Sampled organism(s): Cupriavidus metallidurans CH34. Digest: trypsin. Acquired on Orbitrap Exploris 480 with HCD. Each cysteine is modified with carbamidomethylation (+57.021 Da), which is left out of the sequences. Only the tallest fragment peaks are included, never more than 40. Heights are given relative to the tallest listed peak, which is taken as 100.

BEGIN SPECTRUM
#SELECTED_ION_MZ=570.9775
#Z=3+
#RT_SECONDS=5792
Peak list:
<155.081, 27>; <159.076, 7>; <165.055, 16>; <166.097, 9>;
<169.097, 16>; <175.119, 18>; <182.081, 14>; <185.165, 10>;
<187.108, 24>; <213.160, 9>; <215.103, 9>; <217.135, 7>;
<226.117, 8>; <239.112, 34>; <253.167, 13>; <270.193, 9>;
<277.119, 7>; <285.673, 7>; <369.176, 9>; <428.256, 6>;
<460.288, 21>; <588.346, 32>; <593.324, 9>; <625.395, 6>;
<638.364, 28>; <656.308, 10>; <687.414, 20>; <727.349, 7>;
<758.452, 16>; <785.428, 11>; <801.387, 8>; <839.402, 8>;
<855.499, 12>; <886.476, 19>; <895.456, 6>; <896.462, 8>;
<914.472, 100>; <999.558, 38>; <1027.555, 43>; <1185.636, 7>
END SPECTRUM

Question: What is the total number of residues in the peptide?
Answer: 16 amino acid residues.

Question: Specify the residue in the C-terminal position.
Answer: R, arginine.

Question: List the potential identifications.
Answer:
1. APFNPEISPAVQATLR, probability 99%

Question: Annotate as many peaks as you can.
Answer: 169.10 -> b(2) | 175.12 -> y(1) | 270.19 -> y(2)-H2O | 285.67 -> y(5)-H2O^2+ | 428.26 -> y(8)^2+ | 460.29 -> y(4) | 588.35 -> y(5) | 656.31 -> b(6) | 687.41 -> y(6) | 758.45 -> y(7) | 855.50 -> y(8)